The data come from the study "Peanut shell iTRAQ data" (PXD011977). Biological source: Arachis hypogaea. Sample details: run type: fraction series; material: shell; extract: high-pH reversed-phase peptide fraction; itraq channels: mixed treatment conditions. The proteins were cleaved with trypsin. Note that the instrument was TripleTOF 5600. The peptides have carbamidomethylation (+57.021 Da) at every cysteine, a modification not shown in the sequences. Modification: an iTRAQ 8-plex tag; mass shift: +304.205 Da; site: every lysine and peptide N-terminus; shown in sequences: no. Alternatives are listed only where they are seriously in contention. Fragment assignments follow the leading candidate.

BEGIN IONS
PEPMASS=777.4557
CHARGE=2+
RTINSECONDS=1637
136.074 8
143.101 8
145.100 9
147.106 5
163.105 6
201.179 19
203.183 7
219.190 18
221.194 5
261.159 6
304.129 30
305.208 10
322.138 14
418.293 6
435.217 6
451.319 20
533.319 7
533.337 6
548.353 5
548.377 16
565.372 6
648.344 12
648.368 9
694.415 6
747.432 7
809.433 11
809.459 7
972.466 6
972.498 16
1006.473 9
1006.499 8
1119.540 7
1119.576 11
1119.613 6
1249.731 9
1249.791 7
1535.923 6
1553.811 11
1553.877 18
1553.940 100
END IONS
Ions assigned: y1 +K (451.32) | b1 +I (418.29) | b2 +D (533.32) | b3 +D (648.34) | y8-NH3 (1119.61) | intact tag (305.21)
Top candidate: IDDVVSGIK (confidence 0.90)
Mods: only the fixed ones | Formula: C55[13C]14H120N16[15N]2O21 | Mass error: -20.4 ppm | Backbone bonds with an ion: 4 of 8 | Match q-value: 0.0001 | Neutral mass: 1552.897 Da